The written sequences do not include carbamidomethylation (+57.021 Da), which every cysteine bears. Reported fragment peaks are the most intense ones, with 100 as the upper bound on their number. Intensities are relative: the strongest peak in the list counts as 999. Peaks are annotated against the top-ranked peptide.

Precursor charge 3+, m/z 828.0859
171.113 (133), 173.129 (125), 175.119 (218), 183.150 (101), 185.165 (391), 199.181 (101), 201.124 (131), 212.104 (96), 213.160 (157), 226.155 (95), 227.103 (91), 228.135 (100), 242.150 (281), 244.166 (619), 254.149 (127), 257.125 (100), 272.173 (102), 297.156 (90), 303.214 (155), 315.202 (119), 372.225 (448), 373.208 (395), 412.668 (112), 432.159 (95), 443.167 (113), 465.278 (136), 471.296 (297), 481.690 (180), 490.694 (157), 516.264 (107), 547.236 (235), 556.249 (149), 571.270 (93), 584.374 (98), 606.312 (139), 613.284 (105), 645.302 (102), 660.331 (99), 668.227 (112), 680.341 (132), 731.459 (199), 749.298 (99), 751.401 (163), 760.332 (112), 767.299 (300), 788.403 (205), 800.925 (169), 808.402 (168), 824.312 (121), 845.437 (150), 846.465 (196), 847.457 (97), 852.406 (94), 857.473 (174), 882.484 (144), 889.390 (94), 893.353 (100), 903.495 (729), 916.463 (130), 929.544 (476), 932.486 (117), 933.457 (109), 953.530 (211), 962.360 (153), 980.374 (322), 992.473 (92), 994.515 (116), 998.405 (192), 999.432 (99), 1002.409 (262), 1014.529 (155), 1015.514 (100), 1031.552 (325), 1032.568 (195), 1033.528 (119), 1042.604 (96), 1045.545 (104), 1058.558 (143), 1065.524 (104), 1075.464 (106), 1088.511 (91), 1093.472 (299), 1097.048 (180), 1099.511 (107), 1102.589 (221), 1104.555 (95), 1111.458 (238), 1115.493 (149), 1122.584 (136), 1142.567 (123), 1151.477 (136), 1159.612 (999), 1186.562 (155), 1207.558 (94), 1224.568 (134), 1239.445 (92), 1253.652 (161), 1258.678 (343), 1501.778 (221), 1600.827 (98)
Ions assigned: 226.155: y2-H2O+ | 228.135: int AVG | 244.166: y2+ | 257.125: int GAQ | 315.202: y3+ | 372.225: y4+ | 432.159: b4-H2O+ | 471.296: y5+ | 584.374: y6+ | 668.227: b6+ | 731.459: y7+ | 749.298: b7-H2O+ | 760.332: b8-CH4SO+ | 767.299: b7+ | 824.312: b8+ | 846.465: y8+ | 893.353: b9-H2O+ | 903.495: y9+ | 980.374: b10-H2O+ | 998.405: b10+ | 1014.529: y10-NH3+ | 1031.552: y10+ | 1093.472: b11-H2O+ | 1097.048: y22++ | 1102.589: y11+ | 1111.458: b11+ | 1142.567: y12-NH3+ | 1159.612: y12+ | 1224.568: b12+ | 1258.678: y13+
Interpretation: TSTCM(ox)AVGSSLLVGAQGDFIVGAPK (confidence 0.99)
Modified residues: oxidation on M5
Formula: C106H176N28O36S2
Monoisotopic mass: 2481.2243 Da
Precursor error: +4.6 ppm
Explained intensity: 42%
From protein: Voltage dependent anion channel (VDAC, D8LG27)
Position in protein: 176-200
Residues the ladder does not order: T1-T3, C4-A6, P24-K25

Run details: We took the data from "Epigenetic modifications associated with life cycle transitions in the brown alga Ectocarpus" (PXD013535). The biological material was derived from Ectocarpus siliculosus. Conditions of this sample: strain: Ec32; material: histones from isolated nuclei; extract: acid-extracted histones, SDS-PAGE gel band, protease digest. The protein sample was treated with trypsin for digestion. MS/MS on Q Exactive HF-X, fragmentation by HCD.